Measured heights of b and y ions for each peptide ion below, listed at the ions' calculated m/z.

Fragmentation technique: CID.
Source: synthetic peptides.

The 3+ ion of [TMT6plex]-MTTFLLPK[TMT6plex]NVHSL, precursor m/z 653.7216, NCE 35
285.156  2 <y5++>
356.193  9 <y3+>
361.211  1 <b1+>
455.261  2 <y4+>
512.311  16 <y7++>
563.306  3 <b3+>
568.853  4 <y8++>
569.304  12 <y5+>
625.395  2 <y9++>
695.930  15 <b8++>
710.374  17 <b4+>
752.952  37 <b9++>
799.977  1 <y12++>
802.486  100 <b10++>
823.459  33 <b5+>
871.015  7 <b11++>
926.562  1 <y6+>
936.543  26 <b6+>
1023.615  17 <y7+>

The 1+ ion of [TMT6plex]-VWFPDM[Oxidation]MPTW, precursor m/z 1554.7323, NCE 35
515.318  16 <b2+>
534.238  1 <y4+>
662.386  69 <b3+>
759.439  2 <b4+>
796.300  1 <y6+>
874.466  100 <b5+>
893.353  43 <y7+>
1021.501  29 <b6+>
1040.422  24 <y8+>
1152.542  86 <b7+>
1226.501  29 <y9+>
1249.595  2 <b8+>
1350.642  23 <b9+>

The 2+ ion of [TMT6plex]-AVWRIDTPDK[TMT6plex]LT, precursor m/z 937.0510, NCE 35
301.207  2 <b1+>
400.276  4 <b2+>
485.787  2 <b6++>
586.355  2 <b3+>
590.407  48 <y3+>
642.351  6 <b9++>
705.434  5 <y4+>
742.456  7 <b4+>
786.951  2 <y11++>
802.487  14 <y5+>
820.980  31 <b10++>
855.540  6 <b5+>
877.522  40 <b11++>
903.535  67 <y6+>
970.567  100 <b6+>
1018.562  5 <y7+>
1071.615  8 <b7+>
1131.646  4 <y8+>
1283.695  66 <b9+>
1473.826  1 <y10+>

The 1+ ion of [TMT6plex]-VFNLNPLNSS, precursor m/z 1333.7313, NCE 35
476.307  6 <b2+>
517.262  4 <y5+>
590.350  21 <b3+>
703.434  26 <b4+>
744.389  1 <y7+>
817.477  100 <b5+>
858.432  3 <y8+>
914.530  7 <b6+>
1005.500  4 <y9+>
1027.614  25 <b7+>
1141.657  47 <b8+>
1228.689  40 <b9+>

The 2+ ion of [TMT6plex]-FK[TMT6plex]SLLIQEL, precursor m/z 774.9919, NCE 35
377.239  1 <b1+>
389.203  1 <y3+>
467.810  19 <b4++>
502.287  1 <y4+>
524.352  46 <b5++>
580.894  28 <b6++>
644.923  83 <b7++>
709.445  100 <b8++>
734.497  3 <b2+>
821.529  2 <b3+>
934.613  7 <b4+>
1047.697  15 <b5+>
1160.781  19 <b6+>
1172.745  2 <y8+>
1288.839  2 <b7+>

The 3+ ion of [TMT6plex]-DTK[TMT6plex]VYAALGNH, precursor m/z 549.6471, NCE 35
156.077  2 <y1+>
270.120  1 <y2+>
291.653  2 <y6++>
327.141  2 <y3+>
345.197  3 <b1+>
402.255  1 <b3++>
440.225  2 <y4+>
451.789  4 <b4++>
511.262  2 <y5+>
533.321  9 <b5++>
568.839  11 <b6++>
604.358  24 <b7++>
651.872  2 <y10++>
660.900  17 <b8++>
689.411  18 <b9++>
745.363  10 <y7+>
746.432  100 <b10++>